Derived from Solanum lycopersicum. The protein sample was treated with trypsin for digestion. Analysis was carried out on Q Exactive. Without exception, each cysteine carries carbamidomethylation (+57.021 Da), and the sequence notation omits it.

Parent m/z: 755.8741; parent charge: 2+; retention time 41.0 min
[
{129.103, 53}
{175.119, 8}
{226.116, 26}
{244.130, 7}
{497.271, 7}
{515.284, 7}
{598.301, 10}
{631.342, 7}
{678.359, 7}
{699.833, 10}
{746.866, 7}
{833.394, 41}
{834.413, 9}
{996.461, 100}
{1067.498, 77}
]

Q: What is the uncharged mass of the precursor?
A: The neutral mass is 1509.734 Da, from (m/z − 1.00728) × 2.

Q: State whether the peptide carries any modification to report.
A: The answer is no.

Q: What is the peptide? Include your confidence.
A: ISDKAYSDDEVIR
How sure: 99%

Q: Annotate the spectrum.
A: 175.119 y1 | 244.130 int. DK | 497.271 b5-H2O | 515.284 b5 | 598.301 y10^2 | 631.342 y5 | 746.866 prec-H2O^2 | 833.394 y7 | 996.461 y8 | 1067.498 y9